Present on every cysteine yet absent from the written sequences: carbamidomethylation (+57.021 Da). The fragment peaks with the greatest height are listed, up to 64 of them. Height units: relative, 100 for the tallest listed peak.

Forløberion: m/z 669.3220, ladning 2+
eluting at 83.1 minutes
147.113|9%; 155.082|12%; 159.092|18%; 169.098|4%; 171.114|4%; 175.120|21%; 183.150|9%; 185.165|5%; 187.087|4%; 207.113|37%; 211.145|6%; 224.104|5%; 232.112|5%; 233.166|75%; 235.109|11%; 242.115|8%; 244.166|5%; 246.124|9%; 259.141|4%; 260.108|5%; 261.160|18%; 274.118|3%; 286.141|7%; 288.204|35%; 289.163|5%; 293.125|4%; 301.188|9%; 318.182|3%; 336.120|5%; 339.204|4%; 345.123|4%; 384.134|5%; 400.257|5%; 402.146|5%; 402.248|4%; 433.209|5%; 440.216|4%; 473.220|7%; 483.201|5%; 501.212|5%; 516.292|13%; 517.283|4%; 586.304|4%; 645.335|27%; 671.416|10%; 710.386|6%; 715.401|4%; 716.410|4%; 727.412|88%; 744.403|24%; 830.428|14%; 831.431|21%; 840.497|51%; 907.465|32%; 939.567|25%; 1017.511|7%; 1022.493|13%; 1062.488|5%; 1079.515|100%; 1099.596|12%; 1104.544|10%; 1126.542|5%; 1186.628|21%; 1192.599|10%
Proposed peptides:
- SFSWN[Deamidated]SVEVGPK [75%]
Ion assignments:
147.113|9% = y_1; 155.082|12% = ?; 159.092|18% = W immonium; 169.098|4% = ?; 171.114|4% = ?; 175.120|21% = ?; 183.150|9% = ?; 185.165|5% = ?; 187.087|4% = ?; 207.113|37% = a_2; 211.145|6% = ?; 224.104|5% = ?; 232.112|5% = ?; 233.166|75% = ?; 235.109|11% = b_2; 242.115|8% = ?; 244.166|5% = y_2; 246.124|9% = ?; 259.141|4% = ?; 260.108|5% = ?; 261.160|18% = ?; 274.118|3% = ?; 286.141|7% = ?; 288.204|35% = ?; 289.163|5% = ?; 293.125|4% = ?; 301.188|9% = y_3; 318.182|3% = ?; 336.120|5% = ?; 339.204|4% = ?; 345.123|4% = ?; 384.134|5% = ?; 400.257|5% = y_4; 402.146|5% = ?; 402.248|4% = ?; 433.209|5% = ?; 440.216|4% = ?; 473.220|7% = ?; 483.201|5% = ?; 501.212|5% = ?; 516.292|13% = ?; 517.283|4% = ?; 586.304|4% = ?; 645.335|27% = ?; 671.416|10% = ?; 710.386|6% = ?; 715.401|4% = y_7; 716.410|4% = ?; 727.412|88% = ?; 744.403|24% = ?; 830.428|14% = y_8; 831.431|21% = ?; 840.497|51% = ?; 907.465|32% = ?; 939.567|25% = ?; 1017.511|7% = ?; 1022.493|13% = ?; 1062.488|5% = ?; 1079.515|100% = ?; 1099.596|12% = ?; 1104.544|10% = ?; 1126.542|5% = ?; 1186.628|21% = ?; 1192.599|10% = ?

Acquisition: Species sampled: Bombyx mori. Recorded for this sample: material: whole animal; time: pupa, day 3 post-pupation; stage: pupa. Peptides were produced with trypsin as the protease. Fragmentation by HCD; spectra measured on Orbitrap Exploris 480.